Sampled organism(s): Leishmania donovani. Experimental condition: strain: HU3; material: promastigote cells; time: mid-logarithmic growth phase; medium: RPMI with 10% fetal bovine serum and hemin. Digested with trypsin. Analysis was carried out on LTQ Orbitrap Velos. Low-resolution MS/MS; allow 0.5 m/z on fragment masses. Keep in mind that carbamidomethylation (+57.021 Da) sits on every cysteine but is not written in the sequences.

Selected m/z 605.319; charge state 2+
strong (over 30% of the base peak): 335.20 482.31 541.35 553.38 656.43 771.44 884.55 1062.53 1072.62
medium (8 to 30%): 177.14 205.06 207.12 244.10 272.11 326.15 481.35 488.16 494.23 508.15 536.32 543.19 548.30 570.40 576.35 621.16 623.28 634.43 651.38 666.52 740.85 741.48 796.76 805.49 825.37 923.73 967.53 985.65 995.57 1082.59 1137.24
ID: HSTIN[Deamidated]DLPVGR
Confidence: firm, 99%
Modifications: deamidation on N5
Formula: C51H84N16O18
Calculated mass: 1208.6150 Da
Intensity explained: 42%
Bonds covered: 6 of 10
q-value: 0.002
Order not fixed by the main ion series: L7-R11
Annotation: 541.35 y5, 656.43 y6, 771.44 y7, 884.55 y8, 985.65 y9, 1072.62 y10, 326.15 b3, 335.20 b6 2+, 967.53 y9-H2O, 207.12 b2-H2O, 536.32 b5-H2O, 651.38 b6-H2O